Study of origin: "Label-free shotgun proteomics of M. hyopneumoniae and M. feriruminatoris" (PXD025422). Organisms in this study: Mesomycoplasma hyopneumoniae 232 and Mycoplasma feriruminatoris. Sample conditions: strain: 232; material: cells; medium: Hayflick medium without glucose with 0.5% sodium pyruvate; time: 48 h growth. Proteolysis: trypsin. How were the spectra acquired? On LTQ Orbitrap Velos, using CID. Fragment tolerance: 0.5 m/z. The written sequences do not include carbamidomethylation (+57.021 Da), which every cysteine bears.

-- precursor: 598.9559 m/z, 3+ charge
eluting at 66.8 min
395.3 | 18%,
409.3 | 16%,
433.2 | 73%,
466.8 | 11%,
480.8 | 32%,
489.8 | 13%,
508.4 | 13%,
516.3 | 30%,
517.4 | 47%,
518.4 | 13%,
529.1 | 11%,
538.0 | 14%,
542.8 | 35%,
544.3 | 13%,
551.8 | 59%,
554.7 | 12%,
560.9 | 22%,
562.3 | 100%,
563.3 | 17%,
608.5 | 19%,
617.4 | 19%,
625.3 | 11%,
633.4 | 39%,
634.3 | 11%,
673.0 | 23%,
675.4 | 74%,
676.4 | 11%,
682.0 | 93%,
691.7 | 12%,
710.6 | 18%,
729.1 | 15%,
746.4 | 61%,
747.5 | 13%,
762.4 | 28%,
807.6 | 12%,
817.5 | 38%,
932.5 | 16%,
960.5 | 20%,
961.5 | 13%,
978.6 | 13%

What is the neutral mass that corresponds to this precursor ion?
The neutral mass is 1793.846 Da, from (m/z − 1.00728) × 3.

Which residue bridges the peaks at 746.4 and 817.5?
With a residue mass of 71.0, alanine (A) matches the gap of 71.1.

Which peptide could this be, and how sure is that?
DRFVDIADTSLEGNDK
Certainty: high

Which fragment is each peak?
409.3 -> b7(2+), 433.2 -> y4, 466.8 -> b8(2+), 489.8 -> y9(2+), 508.4 -> b9-H2O(2+), 517.4 -> b9(2+), 544.3 -> y5-H2O, 551.8 -> b10-H2O(2+), 560.9 -> b10(2+) or y15(3+), 562.3 -> y5, 563.3 -> y5 iso1, 608.5 -> b11-H2O(2+), 617.4 -> b11(2+), 633.4 -> b5, 634.3 -> b5 iso1, 673.0 -> b12-H2O(2+), 675.4 -> y6, 676.4 -> y6 iso1, 682.0 -> b12(2+), 710.6 -> b13(2+), 746.4 -> b6, 747.5 -> b6 iso1, 762.4 -> y7, 817.5 -> b7, 932.5 -> b8, 960.5 -> y9-H2O, 961.5 -> y9-H2O iso1, 978.6 -> y9